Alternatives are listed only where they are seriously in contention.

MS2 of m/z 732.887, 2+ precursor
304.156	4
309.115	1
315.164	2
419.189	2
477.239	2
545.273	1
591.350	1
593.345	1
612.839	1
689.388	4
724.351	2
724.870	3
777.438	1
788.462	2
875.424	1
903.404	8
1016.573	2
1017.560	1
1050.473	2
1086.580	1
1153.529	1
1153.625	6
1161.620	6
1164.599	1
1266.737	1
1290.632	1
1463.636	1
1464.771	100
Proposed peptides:
1) LKDVLLQVDDER with a sodium ion in place of a proton (+21.982 Da); the site is not settled, toss-up
Observed mass: 1463.759 Da
Fragment matches:
304.156	4 (y(2))
309.115	1 (none)
315.164	2 (none)
419.189	2 (y(3))
477.239	2 (none)
545.273	1 (none)
591.350	1 (b(5))
593.345	1 (none)
612.839	1 (none)
689.388	4 (none)
724.351	2 (none)
724.870	3 (none)
777.438	1 (none)
788.462	2 (none)
875.424	1 (none)
903.404	8 (none)
1016.573	2 (none)
1017.560	1 (none)
1050.473	2 (none)
1086.580	1 (y(9))
1153.529	1 (none)
1153.625	6 (none)
1161.620	6 (b(10))
1164.599	1 (none)
1266.737	1 (none)
1290.632	1 (b(11))
1463.636	1 (none)
1464.771	100 (precursor)

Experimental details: The sample material stems from Homo sapiens. Cleavage enzyme: trypsin. The mass spectrometer was timsTOF Pro. The peak lists were processed by MaxQuant, which moves fragments of known charge to their 1+ m/z.